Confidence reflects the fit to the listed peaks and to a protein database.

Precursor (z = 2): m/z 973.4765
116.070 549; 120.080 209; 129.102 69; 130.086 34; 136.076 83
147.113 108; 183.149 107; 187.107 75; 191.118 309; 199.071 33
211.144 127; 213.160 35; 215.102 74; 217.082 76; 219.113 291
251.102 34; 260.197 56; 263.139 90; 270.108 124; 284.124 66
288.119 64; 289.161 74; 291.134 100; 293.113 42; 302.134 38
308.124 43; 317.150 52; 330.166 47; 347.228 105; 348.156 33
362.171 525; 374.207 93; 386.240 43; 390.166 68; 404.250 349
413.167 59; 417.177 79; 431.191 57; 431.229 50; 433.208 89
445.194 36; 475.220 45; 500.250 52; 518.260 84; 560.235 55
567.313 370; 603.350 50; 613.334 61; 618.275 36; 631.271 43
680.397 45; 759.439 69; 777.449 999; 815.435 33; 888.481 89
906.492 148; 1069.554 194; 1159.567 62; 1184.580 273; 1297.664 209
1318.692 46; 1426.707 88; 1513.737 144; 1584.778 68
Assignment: AFE[Methyl]ASELDYEPLYGSLK
Confidence: probable
Modifications: methylation on E3
Theoretical neutral mass: 1944.9357 Da
Precursor mass error: +1.4 ppm
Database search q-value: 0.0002
Assigned peaks: imm. F at 120.08; y1-H2O+ at 129.10; y1-NH3+ at 130.09; imm. Y at 136.08; y1+ at 147.11; int(PL-CO) at 183.15; int(E[Methyl]A-CO) at 187.11; a2+ at 191.12; int(SE-H2O) at 199.07; int(PL) at 211.14; int(E[Methyl]A) at 215.10; int(SE) at 217.08; b2+ at 219.11; y2+ at 260.20; int(FE[Methyl]-CO) at 263.14; int(ASE-H2O) at 270.11; int(E[Methyl]AS-H2O) at 284.12; int(ASE) at 288.12; int(FE[Methyl]) at 291.13; int(YE) at 293.11; int(E[Methyl]AS) at 302.13; int(YGS) at 308.12; int(SEL) at 330.17; y3+ at 347.23; b3+ at 362.17; int(PLY) at 374.21; y4-H2O+ at 386.24; int(YEP) at 390.17; y4+ at 404.25; int(PLYG) at 431.23; b4+ at 433.21; int(SELD) at 445.19; int(PLYGS) at 518.26; y5+ at 567.31; b6-H2O+ at 631.27; y6+ at 680.40; y7-H2O+ at 759.44; y7+ at 777.45; y8-H2O+ at 888.48; y8+ at 906.49; y9+ at 1069.55; y10+ at 1184.58; y11+ at 1297.66; y12+ at 1426.71; y13+ at 1513.74; y14+ at 1584.78

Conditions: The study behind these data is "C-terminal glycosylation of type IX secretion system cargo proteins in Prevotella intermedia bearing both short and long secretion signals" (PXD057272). Source species: Prevotella intermedia ATCC 25611 = DSM 20706. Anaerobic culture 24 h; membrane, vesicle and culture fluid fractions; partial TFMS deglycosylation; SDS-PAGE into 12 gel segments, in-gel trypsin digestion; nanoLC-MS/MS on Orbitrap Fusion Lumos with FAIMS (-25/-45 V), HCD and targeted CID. Sample details: strain: ATCC 25611; medium: brain-heart infusion and tryptic soy broth with hemin, vitamin K and cysteine; time: 24 h growth. Cleaved with trypsin. MS instrument: Orbitrap Fusion Lumos.